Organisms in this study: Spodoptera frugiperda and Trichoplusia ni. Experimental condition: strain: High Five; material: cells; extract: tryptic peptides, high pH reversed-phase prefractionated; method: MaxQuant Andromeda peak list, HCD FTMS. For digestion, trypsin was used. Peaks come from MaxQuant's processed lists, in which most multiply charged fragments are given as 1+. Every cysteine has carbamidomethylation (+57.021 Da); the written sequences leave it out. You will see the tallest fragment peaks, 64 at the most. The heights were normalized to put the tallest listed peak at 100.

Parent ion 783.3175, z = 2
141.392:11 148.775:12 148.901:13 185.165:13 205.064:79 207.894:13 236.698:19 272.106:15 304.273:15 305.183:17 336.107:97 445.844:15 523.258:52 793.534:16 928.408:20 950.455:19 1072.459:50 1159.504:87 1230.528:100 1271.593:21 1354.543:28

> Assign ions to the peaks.
y12 = 1230.528 | b3 = 336.107 | y11 = 1159.504 | b2 = 205.064 | y5 = 523.258 | y10 = 1072.459 | y8 = 928.408 | y3 = 305.183 | b3-64 = 272.106

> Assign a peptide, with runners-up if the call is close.
M(+15.99)GMASGSFEESMSAK - high, 95%

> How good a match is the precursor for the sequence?
Since the calculated m/z is 783.3177, the error works out to -0.2 ppm.

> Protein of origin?
Integrin beta (LOC113504609, A0A7E5WQ73, Trichoplusia ni), residues 105 to 119.